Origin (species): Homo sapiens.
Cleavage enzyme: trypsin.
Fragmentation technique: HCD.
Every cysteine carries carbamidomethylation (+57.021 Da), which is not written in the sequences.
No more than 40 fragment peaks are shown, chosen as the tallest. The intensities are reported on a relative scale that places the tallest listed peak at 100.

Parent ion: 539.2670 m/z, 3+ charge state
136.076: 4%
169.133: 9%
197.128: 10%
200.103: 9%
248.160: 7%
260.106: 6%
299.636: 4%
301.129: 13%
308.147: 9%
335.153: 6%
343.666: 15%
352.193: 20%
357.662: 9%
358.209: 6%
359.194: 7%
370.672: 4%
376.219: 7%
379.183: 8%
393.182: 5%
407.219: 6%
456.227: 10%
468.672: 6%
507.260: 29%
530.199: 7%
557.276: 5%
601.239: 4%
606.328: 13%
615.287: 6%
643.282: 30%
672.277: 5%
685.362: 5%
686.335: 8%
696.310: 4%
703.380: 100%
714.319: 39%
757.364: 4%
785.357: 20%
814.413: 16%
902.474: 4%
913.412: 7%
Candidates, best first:
  YHNN[Deamidated]LAAQPVMQTK (55%)
  YHN[Deamidated]NLAAQPVMQTK (40%)
Protein: Kelch-like protein 36 (KLHL36, Q8N4N3)
Position in protein: 273-286
Observed mass: 1614.779 Da
Fragment matches (top candidate): 248.160 [y(2)], 376.219 [y(3)], 507.260 [y(4)], 606.328 [y(5)], 703.380 [y(6)], 352.193 [y(6)^2], 902.474 [y(8)], 301.129 [b(2)], 530.199 [b(4)], 643.282 [b(5)], 714.319 [b(6)], 357.662 [b(6)^2], 785.357 [b(7)], 393.182 [b(7)^2], 913.412 [b(8)], 358.209 [y(3)-H2O], 359.194 [y(3)-NH3], 685.362 [y(6)-H2O], 814.413 [y(7)-NH3], 407.219 [y(7)-H2O^2], 696.310 [b(6)-H2O], 615.287 [a(5)], 757.364 [a(7)], 169.133 [PV-CO internal], 197.128 [PV internal], 200.103 [AQ internal], 260.106 [MQ internal], 456.227 [QPVM internal], 557.276 [PVMQT internal], 136.076 [imm(Y)]